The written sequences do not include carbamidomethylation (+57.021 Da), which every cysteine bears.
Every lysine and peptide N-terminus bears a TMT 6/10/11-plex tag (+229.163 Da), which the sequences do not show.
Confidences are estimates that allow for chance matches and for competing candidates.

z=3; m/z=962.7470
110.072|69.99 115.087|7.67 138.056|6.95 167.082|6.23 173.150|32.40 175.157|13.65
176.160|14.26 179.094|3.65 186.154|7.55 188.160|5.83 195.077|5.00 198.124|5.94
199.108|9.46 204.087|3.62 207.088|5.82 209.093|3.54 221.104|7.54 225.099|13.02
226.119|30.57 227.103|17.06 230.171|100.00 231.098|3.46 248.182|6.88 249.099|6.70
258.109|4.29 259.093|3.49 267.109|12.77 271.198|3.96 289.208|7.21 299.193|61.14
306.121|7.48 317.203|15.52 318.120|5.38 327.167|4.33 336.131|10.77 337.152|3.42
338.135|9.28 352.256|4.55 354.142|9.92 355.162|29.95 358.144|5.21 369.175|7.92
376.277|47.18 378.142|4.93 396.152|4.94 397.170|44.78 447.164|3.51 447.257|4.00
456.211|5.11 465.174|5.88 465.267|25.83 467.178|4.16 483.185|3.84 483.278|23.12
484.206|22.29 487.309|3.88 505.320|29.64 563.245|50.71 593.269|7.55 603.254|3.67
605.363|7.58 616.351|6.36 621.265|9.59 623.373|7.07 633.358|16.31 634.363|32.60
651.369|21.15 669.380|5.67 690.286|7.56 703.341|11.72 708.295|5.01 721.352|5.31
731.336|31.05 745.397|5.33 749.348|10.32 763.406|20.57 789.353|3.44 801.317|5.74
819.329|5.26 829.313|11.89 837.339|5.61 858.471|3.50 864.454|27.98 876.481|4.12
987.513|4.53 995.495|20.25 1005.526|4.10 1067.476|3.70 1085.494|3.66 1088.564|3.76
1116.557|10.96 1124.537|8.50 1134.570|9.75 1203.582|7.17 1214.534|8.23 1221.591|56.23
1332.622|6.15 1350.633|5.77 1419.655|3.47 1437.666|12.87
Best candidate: S[Phospho]PSPAPQEEHS[Phospho]EPEMTEEEK, high; or SPS[Phospho]PAPQEEHS[Phospho]EPEMTEEEK, very low
PTMs: phosphorylation on S1 and phosphorylation on S11 | Elemental formula: C109[13C]8H184N26[15N]2O50P2S | Calculated monoisotopic mass: 2885.2121 Da | Protein match: Arginine/serine-rich protein PNISR (Pnisr, A2AJT4) | Protein positions: 311-330 | Species: Mus musculus | Observed mass: 2885.219 Da | Stretches of unproven order: P2-A5, P6-S11
Ion assignments (first sequence):
ion	m/z
y(1)	376.277
y(2)	505.320
y(3)	634.363
y(4)	763.406
y(5)	864.454
y(6)	995.495
y(7)	1124.537
y(8)	1221.591
y(9)	1350.633
b(1)	397.170
b(5)	749.348
y(2)-H2O	487.309
y(3)-H2O	616.351
y(4)-H2O	745.397
y(8)-H2O	1203.582
y(9)-H2O	1332.622
y(10)-H3PO4	1419.655
y(11)-NH3++	819.329
b(3)-H3PO4	483.278
b(3)-H2O	563.245
b(5)-H3PO4	651.369
b(5)-H2O	731.336
b(7)-H3PO4	876.481
b(8)-H3PO4	1005.526
b(8)-H2O	1085.494
b(9)-H3PO4	1134.570
b(9)-H2O	1214.534
a(1)	369.175
a(5)	721.352
internal PQ-CO	198.124
internal EP-CO	199.108
internal EP-H2O	209.093
internal PQ	226.119
internal EP	227.103
internal TE	231.098
internal EH-H2O	249.099
internal QE	258.109
internal EE	259.093
internal EH	267.109
internal PQE-H2O	337.152
internal PQE	355.162
internal PEM	358.144
internal EEH-H2O	378.142
internal EEH	396.152
internal PQEE	484.206
internal PQEEH	621.265
Imm-H	110.072
intact tag	230.171

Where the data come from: This one is from Mus musculus. The sample: strain: C57BL/6J; material: pancreatic islets.